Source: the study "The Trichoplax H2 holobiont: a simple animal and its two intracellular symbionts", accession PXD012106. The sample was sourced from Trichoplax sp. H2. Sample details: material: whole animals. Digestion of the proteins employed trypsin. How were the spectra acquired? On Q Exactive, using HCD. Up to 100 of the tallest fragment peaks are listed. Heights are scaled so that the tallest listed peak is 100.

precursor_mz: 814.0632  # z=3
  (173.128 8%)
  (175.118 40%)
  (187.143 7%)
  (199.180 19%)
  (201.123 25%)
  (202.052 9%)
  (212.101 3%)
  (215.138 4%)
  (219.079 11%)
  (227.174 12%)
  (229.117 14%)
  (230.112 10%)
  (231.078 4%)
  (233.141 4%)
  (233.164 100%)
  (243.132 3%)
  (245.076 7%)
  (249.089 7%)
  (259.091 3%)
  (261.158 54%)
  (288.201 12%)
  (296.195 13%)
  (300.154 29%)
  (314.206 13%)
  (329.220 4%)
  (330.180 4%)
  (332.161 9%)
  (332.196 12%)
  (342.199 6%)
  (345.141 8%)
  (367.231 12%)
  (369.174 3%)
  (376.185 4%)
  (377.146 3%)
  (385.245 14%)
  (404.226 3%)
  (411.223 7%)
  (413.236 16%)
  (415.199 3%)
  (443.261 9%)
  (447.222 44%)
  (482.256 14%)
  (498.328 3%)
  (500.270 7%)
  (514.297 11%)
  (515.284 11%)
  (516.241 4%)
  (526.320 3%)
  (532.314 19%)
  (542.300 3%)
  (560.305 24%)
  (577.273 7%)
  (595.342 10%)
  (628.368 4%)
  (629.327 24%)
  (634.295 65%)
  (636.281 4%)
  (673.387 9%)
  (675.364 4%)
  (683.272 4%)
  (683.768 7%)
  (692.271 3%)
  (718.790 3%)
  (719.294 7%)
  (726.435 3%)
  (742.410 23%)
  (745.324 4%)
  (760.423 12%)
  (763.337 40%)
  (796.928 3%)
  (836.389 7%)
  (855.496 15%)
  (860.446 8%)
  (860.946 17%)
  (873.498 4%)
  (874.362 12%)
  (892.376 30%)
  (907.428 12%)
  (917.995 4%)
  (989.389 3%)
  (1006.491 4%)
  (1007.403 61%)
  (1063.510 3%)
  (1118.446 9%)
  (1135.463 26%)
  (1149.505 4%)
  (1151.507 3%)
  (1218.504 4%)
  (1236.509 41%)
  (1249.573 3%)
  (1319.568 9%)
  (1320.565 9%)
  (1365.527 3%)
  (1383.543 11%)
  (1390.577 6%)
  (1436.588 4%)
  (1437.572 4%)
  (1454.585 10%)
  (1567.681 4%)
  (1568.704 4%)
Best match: FLADIISILAM(ox)TQDEEGEC(cam)LR
Confidence in the match: very high, 99%
Other possibilities: n/a
Modifications: oxidation on M11 and carbamidomethylation on C19; Mass error: +0.7 ppm; Explained intensity: 76%; Protein: 26S proteasome non-ATPase regulatory subunit 2 (TRIADDRAFT_36957, B3RL38); Protein positions: 64-84; Observed mass: 2439.168 Da; Order not shown by the fragments: F1-L2, E18-C19
Fragment ions: 173.128 is int IS-CO, 175.118 is y1, 199.180 is int II-CO, 201.123 is int IS, 212.101 is int TQ-H2O, 219.079 is int AM(ox), 227.174 is int II, 229.117 is int DI, 230.112 is int TQ, 231.078 is int M(ox)T-H2O, 233.164 is a2, 245.076 is int DE, 249.089 is int M(ox)T, 259.091 is int EE, 261.158 is b2, 288.201 is y2, 296.195 is int IIS-H2O, 300.154 is int LAD, 314.206 is int IIS, 332.161 is int LAM(ox), 332.196 is b3, 342.199 is int DII, 345.141 is int TQD, 377.146 is int M(ox)TQ, 385.245 is int SILA, 413.236 is int LADI, 447.222 is b4, 532.314 is a5, 542.300 is b5-H2O, 560.305 is b5, 577.273 is y4, 634.295 is y5, 673.387 is b6, 683.272 is y11-H2O 2+, 683.768 is y11-NH3 2+, 692.271 is y11 2+, 718.790 is y12-H2O 2+, 742.410 is b7-H2O, 745.324 is y6-H2O, 760.423 is b7, 763.337 is y6, 855.496 is b8-H2O, 873.498 is b8, 874.362 is y7-H2O, 892.376 is y7, 989.389 is y8-H2O, 1007.403 is y8, 1135.463 is y9, 1218.504 is y10-H2O, 1236.509 is y10, 1365.527 is y11-H2O, 1383.543 is y11, 1390.577 is y12-CH4SO, 1454.585 is y12